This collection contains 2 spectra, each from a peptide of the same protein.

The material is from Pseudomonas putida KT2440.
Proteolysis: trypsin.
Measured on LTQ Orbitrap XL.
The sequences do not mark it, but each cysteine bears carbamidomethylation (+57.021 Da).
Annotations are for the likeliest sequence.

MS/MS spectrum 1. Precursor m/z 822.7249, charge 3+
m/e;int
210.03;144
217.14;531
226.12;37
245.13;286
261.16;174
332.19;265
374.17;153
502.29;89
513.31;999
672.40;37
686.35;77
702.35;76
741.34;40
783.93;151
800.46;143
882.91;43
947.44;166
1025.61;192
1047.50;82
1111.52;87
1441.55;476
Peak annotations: a2 = 217.14; b2 = 245.13; y2 = 261.16; y3 = 332.19; b3 = 374.17; y5 = 502.29; y10 2+ = 513.31; y7 = 672.40; y13 2+ = 686.35; b6 = 702.35; y20 3+ = 741.34; y8 = 800.46; y16 2+ = 882.91; y17 2+ = 947.44; y10 = 1025.61; y20 2+ = 1111.52; b12 = 1441.55
Suggested sequence: MLEAKEYDDACDPKQAVAVANK
Confidence: very high, 99%
Lower-ranked matches: -

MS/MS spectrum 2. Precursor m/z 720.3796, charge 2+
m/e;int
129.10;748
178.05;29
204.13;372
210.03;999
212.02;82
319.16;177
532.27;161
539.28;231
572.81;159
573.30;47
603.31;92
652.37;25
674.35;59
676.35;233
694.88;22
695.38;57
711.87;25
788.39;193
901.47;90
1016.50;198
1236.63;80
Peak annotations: y1-H2O = 129.10; y2 = 204.13; y3 = 319.16; y6 = 532.27; b5 = 539.28; y12 2+ = 572.81; y7 = 603.31; b6 = 652.37; y8 = 674.35; p-NH3 2+ = 711.87; y9 = 788.39; y10 = 901.47; y11 = 1016.50; b13 = 1236.63
Suggested sequence: (pyro)-QAIKDINAAGGVDGK
Confidence: very high, 99%
Lower-ranked matches: -

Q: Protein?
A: Branched-chain amino acids ABC transporter-periplasmic leucine binding subunit (livK, Q88NR4).

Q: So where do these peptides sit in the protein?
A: QAIKDINAAGGVDGK (51-65), MLEAKEYDDACDPKQAVAVANK (66-87).

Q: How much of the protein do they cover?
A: 37 of 371 amino acid residues (10%).